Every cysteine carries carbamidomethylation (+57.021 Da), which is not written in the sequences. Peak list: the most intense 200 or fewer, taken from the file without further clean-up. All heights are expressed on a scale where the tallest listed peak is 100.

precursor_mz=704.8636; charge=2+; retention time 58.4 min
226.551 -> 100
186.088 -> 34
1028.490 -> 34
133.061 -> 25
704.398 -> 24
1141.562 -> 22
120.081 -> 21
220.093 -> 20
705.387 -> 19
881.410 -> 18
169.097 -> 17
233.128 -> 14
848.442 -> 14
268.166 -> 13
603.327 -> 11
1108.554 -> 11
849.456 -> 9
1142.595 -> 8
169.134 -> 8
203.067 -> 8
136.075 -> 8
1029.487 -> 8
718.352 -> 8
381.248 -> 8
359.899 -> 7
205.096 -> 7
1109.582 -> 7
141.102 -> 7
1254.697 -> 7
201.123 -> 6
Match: APVIFYDQVGSGR
Match probability: 99%
Modifications: none
Calculated mass: 1407.7147 Da
Mass error: -1.4 ppm
Neutral mass: 1407.713 Da
Order not shown by the fragments: A1-P2, Q8-R13
Fragment ions:
* 603.33 = y6
* 718.35 = y7
* 881.41 = y8
* 1028.49 = y9
* 1141.56 = y10
* 169.10 = b2
* 268.17 = b3
* 381.25 = b4
* 141.10 = a2
* 120.08 = immonium F
* 136.08 = immonium Y
* 1029.49 = y9+i

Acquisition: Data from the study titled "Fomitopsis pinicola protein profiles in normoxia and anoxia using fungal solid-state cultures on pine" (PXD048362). The sample under study is from Fomitopsis pinicola. Protease: trypsin. The mass spectrometer was Orbitrap Exploris 480.